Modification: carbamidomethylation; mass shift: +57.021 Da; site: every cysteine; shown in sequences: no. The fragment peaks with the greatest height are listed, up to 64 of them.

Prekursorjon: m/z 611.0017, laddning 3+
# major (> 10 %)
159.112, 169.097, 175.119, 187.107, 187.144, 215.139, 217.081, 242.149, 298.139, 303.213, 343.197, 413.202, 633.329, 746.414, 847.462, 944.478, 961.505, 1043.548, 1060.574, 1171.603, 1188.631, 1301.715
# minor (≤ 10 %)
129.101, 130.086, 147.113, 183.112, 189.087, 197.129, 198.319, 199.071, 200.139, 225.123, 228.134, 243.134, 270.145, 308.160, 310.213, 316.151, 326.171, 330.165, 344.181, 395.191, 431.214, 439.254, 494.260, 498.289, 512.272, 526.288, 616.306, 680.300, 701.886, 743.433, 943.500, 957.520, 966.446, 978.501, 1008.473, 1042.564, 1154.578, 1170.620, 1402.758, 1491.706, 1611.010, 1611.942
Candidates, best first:
- VSELTIQVNTLTNDKR (very strong)
Mods: none
Precursor error: -0.8 ppm
Matched intensity: 90%
Cleavages seen: 12 of 15
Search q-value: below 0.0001
Labelled peaks: 159.112 = a_2; 169.097 = b_2-H2O; 175.119 = y_1; 187.107 = b_2; 187.144 = int. LT-CO; 189.087 = int. SE-CO; 197.129 = int. LT-H2O; 199.071 = int. SE-H2O; 200.139 = int. QV-CO; 215.139 = int. LT; 217.081 = int. SE; 225.123 = int. EL-H2O; 228.134 = int. QV; 242.149 = int. IQ; 243.134 = int. EL; 298.139 = b_3-H2O; 303.213 = y_2; 308.160 = y_5-H2O²⁺; 316.151 = b_3; 326.171 = int. ELT-H2O; 330.165 = int. SEL; 343.197 = int. TIQ; 344.181 = int. ELT; 431.214 = int. SELT; 512.272 = b_5-H2O; 616.306 = y_5-NH3; 633.329 = y_5; 701.886 = y_12²⁺; 746.414 = y_6; 847.462 = y_7; 943.500 = y_8-H2O; 944.478 = y_8-NH3; 961.505 = y_8; 1042.564 = y_9-H2O; 1043.548 = y_9-NH3; 1060.574 = y_9; 1170.620 = y_10-H2O; 1171.603 = y_10-NH3; 1188.631 = y_10; 1301.715 = y_11; 1402.758 = y_12

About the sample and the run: The sample was obtained from Schistosoma mansoni. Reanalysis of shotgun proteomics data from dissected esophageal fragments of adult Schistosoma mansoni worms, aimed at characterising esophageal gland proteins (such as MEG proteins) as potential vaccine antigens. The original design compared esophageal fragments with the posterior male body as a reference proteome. Protein digestion was performed with trypsin. Acquired on Q Exactive HF.